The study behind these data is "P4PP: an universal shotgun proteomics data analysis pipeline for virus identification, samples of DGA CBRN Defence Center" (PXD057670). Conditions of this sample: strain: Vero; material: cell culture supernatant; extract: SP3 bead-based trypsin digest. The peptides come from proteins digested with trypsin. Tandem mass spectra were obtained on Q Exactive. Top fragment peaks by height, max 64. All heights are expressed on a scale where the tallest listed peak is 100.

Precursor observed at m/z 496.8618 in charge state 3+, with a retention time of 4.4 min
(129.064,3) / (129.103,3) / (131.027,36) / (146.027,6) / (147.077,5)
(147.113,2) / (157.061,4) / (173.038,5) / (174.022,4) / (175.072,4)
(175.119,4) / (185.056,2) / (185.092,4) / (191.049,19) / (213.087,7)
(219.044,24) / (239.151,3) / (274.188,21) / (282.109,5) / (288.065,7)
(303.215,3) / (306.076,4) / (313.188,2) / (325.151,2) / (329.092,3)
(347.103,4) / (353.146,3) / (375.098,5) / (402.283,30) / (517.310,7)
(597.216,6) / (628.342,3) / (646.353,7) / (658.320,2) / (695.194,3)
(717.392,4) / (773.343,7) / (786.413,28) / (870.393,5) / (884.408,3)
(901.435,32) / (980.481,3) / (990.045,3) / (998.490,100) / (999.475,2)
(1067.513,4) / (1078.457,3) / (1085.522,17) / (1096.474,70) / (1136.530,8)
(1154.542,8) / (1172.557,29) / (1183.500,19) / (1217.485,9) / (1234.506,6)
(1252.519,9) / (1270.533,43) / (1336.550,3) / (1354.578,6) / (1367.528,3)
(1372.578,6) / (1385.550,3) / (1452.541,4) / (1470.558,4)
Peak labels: y1 +K (147.113); y2 +R (303.215); y3 +V (402.283); y4 +D (517.310); y5 +E (646.353); y6 +A (717.392); y9 +PDS[Phospho] (1096.474); y10 +S (1183.500); y11 +S (1270.533); y12 +D (1385.550); b2 +CD (219.044); b3 +S (306.076); y1-H2O (129.103); y5-H2O (628.342); y7-H3PO4 (786.413); y8-H3PO4 (901.435); y9-H3PO4 (998.490); y9-H2O (1078.457); y10-H3PO4 (1085.522); y11-H3PO4 (1172.557); y11-H2O (1252.519); b3-H2O (288.065); b4-H2O (375.098); a2 (191.049); int SS-CO (147.077); int SS-H2O (157.061); int SS (175.072); int SP (185.092); int PD (213.087); int PDS[Phospho]AED (695.194)
Proposed peptides:
1. CDSSPDS[Phospho]AEDVRK (confidence 0.98)
Molecular formula: C54H90N17O28PS
Residues whose order the peaks leave open: P5-S7